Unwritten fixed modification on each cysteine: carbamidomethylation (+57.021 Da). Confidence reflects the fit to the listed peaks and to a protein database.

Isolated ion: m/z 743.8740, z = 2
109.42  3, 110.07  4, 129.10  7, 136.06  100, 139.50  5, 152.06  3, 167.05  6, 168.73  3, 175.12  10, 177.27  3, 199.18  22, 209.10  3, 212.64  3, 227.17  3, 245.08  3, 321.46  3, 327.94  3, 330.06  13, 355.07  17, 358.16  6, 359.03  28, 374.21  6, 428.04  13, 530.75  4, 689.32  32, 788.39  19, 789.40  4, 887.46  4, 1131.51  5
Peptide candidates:
#1 ILEDEVVGEEAQR (99%)
PTMs: none | Molecular formula: C62H103N17O25 | Calculated monoisotopic mass: 1485.7311 Da | Backbone bonds with an ion: 7 of 12 | Precursor neutral mass: 1485.733 Da | Stretches of unproven order: D4-E5, G8-E10, A11-Q12
Explained peaks: y1 (175.12), a2 (199.18), b2 (227.17), LED internal (358.16), y3 (374.21), y6 (689.32), y7 (788.39), y8 (887.46), y10 (1131.51)

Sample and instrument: Protease for the digest: trypsin.